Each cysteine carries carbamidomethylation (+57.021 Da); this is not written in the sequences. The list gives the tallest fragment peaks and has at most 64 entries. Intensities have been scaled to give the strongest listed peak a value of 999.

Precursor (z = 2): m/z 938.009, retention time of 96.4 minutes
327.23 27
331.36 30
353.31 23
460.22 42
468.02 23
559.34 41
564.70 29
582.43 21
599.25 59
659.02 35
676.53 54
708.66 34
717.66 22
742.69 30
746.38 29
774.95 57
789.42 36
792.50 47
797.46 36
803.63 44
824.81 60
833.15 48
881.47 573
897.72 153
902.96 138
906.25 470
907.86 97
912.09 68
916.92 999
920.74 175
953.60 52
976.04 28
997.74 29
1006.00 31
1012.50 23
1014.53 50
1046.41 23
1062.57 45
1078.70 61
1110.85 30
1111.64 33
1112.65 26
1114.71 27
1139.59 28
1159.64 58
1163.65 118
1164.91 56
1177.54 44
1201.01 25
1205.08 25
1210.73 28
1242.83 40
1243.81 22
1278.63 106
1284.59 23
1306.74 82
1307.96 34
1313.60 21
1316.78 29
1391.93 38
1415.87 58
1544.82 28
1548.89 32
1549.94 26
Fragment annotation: b3 327.23, y3 331.36, y4 460.22, y5 559.34, b7 797.46, y7 803.63, y15 2+ 881.47, y9 1078.70, y10-H2O 1159.64, y11 1306.74, b11 1316.78, b12 1415.87, b13 1544.82, y13 1548.89, y13 13C 1549.94
Best candidate: NLVNKEVM[Oxidation]QMLVELAK
Estimated probability: 90%
Lower-ranked matches: NLVNKEVMQM[Oxidation]LVELAK, 5%
The doubt is over which residue is modified.
Mods: oxidation on M8
Formula: C81H143N21O25S2
Monoisotopic mass: 1874.0005 Da
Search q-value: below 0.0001
Residues whose order the peaks leave open: L2-V3, N4-K5, E6-V7, M8-Q9, M10-L11, L14-K16

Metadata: The runs appear to be MaxQuant result tables from an Orbitrap Elite acquisition labelled 'Sol', possibly a soluble fraction, numbered 2 to 6. The proteins had been digested by trypsin. Fragments were measured at unit resolution, so match them within 0.5 m/z.